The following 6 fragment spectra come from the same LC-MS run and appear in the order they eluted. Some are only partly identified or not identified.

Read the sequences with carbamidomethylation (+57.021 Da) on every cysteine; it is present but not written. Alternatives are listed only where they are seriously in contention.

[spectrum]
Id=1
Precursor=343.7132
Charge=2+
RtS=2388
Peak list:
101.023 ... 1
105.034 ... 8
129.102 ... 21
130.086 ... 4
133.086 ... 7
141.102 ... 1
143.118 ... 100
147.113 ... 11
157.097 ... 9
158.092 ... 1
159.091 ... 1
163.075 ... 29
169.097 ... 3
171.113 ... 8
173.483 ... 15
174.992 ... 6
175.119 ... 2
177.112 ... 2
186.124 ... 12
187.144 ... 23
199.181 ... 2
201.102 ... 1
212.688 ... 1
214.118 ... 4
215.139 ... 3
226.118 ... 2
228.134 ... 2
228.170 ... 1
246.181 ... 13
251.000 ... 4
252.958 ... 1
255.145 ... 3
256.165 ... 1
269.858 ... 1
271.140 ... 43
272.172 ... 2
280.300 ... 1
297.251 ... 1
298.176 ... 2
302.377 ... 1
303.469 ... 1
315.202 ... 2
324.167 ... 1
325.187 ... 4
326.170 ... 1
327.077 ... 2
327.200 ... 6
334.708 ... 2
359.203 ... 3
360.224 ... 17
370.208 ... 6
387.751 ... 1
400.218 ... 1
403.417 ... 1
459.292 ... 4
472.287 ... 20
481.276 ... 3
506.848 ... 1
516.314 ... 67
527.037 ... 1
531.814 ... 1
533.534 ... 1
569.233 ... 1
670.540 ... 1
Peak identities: 147.113 y1; 246.181 y2; 360.224 y3; 459.292 y4; 516.314 y5; 315.202 y6++; 171.113 b2; 228.134 b3; 327.200 b4; 129.102 y1-H2O; 130.086 y1-NH3; 228.170 y2-H2O; 143.118 a2; 334.708 parent-H2O++; 157.097 int(GV); 186.124 int(VN-CO); 214.118 int(VN); 271.140 int(GVN); 370.208 int(GVNV)
Match: GLGVNVK, probability 0.95
Cleavages seen: 6 of 6

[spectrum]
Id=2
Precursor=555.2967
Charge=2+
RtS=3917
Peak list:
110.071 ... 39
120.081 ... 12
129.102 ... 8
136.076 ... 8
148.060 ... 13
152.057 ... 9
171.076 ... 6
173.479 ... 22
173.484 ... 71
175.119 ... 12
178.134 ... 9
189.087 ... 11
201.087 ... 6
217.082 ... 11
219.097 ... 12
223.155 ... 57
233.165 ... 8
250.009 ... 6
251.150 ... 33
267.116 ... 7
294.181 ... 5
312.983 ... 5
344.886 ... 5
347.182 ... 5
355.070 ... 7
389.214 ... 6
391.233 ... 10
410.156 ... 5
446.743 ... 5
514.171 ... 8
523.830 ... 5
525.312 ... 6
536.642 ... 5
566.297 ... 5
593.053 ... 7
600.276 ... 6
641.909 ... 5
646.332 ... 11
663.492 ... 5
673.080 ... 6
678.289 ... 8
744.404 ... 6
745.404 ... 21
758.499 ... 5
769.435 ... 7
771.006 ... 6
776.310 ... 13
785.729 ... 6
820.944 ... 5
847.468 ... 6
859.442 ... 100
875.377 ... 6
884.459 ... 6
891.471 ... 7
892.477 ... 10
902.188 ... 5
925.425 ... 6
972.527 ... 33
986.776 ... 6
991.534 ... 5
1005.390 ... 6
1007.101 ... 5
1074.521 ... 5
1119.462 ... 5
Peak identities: none
Match: no peptide assigned

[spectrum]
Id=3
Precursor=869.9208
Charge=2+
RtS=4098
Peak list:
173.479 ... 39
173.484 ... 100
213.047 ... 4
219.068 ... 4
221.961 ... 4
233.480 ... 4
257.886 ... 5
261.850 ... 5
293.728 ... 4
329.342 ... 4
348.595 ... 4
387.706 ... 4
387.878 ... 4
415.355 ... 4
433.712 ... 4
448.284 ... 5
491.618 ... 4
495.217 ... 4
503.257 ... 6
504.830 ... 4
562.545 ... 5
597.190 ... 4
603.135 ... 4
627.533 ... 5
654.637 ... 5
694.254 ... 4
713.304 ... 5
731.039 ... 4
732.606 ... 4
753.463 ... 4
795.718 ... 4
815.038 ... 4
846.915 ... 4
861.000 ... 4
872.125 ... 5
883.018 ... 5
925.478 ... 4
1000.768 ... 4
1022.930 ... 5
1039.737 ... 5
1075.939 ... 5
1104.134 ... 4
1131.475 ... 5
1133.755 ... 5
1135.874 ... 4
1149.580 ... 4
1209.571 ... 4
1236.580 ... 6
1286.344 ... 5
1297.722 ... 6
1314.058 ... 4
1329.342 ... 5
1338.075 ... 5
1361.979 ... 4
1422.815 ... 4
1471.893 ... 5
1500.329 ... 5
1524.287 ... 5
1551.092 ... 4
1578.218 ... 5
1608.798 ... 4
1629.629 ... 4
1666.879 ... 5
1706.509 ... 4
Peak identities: none
Match: unknown

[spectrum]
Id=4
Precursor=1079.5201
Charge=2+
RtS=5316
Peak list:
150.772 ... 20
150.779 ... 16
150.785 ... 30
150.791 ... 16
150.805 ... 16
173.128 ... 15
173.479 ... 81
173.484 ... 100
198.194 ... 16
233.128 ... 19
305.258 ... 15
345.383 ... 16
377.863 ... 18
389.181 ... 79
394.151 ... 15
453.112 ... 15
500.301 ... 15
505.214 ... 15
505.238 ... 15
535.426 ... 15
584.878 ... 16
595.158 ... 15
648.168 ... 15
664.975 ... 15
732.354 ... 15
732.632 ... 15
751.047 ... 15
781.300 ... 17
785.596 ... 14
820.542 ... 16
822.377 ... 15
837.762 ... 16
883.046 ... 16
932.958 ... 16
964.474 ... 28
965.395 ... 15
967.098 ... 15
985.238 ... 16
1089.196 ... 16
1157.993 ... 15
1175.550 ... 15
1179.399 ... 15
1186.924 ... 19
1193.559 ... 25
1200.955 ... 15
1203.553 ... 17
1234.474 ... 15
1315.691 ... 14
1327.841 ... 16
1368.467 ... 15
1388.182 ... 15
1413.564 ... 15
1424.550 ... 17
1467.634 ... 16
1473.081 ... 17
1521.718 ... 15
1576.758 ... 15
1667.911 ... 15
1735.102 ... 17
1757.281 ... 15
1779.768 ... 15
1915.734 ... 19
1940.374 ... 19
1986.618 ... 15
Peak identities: none
Match: no confident match

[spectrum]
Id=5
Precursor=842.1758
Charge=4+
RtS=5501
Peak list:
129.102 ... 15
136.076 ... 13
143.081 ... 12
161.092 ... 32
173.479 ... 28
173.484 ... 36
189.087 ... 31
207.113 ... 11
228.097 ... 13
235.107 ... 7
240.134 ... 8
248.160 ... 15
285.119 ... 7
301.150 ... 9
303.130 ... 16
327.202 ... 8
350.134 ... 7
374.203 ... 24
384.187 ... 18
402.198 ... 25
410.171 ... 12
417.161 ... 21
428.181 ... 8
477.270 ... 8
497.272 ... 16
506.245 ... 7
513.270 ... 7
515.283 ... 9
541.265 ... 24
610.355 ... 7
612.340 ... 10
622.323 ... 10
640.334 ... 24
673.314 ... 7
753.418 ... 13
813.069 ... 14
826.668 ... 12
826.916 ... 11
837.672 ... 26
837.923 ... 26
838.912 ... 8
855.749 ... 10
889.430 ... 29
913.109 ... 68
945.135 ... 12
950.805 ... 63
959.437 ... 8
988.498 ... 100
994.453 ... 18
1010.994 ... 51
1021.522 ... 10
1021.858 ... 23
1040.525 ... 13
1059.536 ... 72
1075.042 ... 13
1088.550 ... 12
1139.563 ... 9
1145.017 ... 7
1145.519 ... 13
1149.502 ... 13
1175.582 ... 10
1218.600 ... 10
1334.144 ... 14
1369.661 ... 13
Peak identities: none
Match: unassigned
Part of the spectrum fits: TSGGVLLATESAEKPTFGTVVAVGEGREDEETK (4+, m/z 841.92): 189.087 b2; 248.160 y2; 303.130 b4; 402.198 b5; 506.245 y4; 515.283 b6; 1149.502 y10

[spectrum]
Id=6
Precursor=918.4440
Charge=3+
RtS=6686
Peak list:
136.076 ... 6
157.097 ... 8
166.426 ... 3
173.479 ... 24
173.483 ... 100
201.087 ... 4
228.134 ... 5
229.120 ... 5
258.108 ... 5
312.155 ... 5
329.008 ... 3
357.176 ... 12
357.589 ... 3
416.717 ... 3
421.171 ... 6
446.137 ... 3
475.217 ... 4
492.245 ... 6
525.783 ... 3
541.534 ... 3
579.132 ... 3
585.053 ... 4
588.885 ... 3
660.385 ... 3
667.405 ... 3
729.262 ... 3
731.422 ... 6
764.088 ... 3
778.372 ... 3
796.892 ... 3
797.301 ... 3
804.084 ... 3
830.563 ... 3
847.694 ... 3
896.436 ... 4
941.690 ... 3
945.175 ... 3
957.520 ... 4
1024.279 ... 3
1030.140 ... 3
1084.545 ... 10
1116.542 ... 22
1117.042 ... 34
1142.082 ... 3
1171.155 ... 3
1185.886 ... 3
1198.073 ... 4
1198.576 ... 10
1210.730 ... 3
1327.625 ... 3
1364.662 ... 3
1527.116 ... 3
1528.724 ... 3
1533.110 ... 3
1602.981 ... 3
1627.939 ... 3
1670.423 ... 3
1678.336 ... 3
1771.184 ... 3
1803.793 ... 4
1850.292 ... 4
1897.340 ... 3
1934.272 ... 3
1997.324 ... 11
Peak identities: none
Match: no peptide assigned

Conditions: The sample was taken from Chlamydomonas reinhardtii. Recorded for this sample: material: soluble secretome of mating gametes; extract: SDS-PAGE gel slice, tryptic digest. The peptides result from digestion with trypsin. How were the spectra acquired? On Orbitrap Fusion, using HCD.